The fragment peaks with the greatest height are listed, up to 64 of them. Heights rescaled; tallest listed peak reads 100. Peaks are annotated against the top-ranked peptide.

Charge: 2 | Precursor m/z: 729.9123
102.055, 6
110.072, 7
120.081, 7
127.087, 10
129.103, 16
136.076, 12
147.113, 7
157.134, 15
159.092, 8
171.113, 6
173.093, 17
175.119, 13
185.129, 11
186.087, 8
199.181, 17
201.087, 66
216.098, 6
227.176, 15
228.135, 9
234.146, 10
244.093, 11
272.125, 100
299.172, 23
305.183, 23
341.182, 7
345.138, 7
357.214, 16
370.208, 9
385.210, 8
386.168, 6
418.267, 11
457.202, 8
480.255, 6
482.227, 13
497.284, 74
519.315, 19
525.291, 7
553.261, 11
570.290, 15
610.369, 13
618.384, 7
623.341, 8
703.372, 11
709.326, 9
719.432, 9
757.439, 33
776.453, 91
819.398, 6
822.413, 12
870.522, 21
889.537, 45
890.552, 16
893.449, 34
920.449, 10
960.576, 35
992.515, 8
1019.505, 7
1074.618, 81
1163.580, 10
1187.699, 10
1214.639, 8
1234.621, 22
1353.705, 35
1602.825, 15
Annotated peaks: {"y1 +K": 147.113, "y2 +S": 234.146, "y3 +A": 305.183, "y4 +I": 418.267, "y5 +T": 519.315, "y6 +V": 618.384, "y7 +T": 719.432, "y8 +G": 776.453, "y9 +L": 889.537, "y10 +A": 960.576, "y11 +N": 1074.618, "y12 +I": 1187.699, "b2 +AE": 201.087, "b3 +A": 272.125, "b4 +I": 385.210, "b6 +NA": 570.290, "y1-H2O": 129.103, "b5-NH3": 482.227, "b6-NH3": 553.261, "a2": 173.093, "a4": 357.214, "internal AI-CO": 157.134, "internal LG": 171.113, "internal AI": 185.129, "internal NA": 186.087, "internal IN": 228.135, "internal AIN": 299.172, "internal AINA": 370.208, "immonium E": 102.055}
Rank 1: AEAINALGTVTIASK, probability 0.99
PTMs: none
Molecular formula: C63H111N17O22
Theoretical neutral mass: 1457.8090 Da
Mass error: +0.7 ppm
Cleavages seen: 13 of 14
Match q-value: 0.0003
Protein match: Large ribosomal subunit protein bL9 (rplI, A0A156EB82)
Protein's organism: Enterobacter cloacae

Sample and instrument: The sample derives from Enterobacter cloacae. The sample: strain: ATCC 23355; material: cell lysate; extract: streptavidin enrichment of click-labelled proteins. Proteins were proteolysed with trypsin. Acquisition was done on Q Exactive Plus. Fragment m/z values are singly charged equivalents where a charge could be assigned, and as recorded otherwise.